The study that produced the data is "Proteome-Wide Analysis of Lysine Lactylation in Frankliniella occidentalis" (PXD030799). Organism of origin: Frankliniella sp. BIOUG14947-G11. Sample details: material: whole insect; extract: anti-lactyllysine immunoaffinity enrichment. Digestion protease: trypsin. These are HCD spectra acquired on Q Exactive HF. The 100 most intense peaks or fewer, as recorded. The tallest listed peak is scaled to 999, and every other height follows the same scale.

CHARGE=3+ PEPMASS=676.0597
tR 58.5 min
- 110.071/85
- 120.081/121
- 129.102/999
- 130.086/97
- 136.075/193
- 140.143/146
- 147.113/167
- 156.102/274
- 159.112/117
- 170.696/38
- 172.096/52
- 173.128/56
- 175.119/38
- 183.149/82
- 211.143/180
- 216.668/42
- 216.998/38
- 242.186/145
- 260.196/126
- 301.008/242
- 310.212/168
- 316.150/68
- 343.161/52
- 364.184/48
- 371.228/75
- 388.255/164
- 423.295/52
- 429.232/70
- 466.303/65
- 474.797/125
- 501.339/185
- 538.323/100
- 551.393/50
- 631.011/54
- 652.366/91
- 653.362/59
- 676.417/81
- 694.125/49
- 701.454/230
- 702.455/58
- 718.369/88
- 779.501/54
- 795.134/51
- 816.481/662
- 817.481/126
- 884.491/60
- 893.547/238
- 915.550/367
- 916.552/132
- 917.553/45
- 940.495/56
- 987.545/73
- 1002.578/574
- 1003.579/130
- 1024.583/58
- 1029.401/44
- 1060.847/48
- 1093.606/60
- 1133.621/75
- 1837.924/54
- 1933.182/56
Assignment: IKPLVLDNMSVDK[Lactyl]LQLK
Estimated probability: 90%
Not ruled out: nothing close
Molecular formula: C91H160N22O27S; Intensity explained: 70%
Peak annotations: 129.102 (y1-H2O), 130.086 (y1-NH3), 147.113 (y1), 183.149 (internal PL-CO), 211.143 (internal PL), 242.186 (b2), 260.196 (y2), 310.212 (internal PLV), 316.150 (internal DK[Lactyl]), 343.161 (internal LDN), 371.228 (y3-NH3), 388.255 (y3), 423.295 (internal PLVL), 429.232 (internal DK[Lactyl]L), 501.339 (y4), 538.323 (internal PLVLD), 551.393 (b5), 652.366 (internal PLVLDN), 701.454 (y5), 702.455 (y5 iso1), 779.501 (b7), 816.481 (y6), 817.481 (y6 iso1), 893.547 (b8), 915.550 (y7), 916.552 (y7 iso1), 917.553 (y7 iso2), 1002.578 (y8), 1003.579 (y8 iso1), 1024.583 (b9), 1093.606 (b10-H2O), 1133.621 (y9)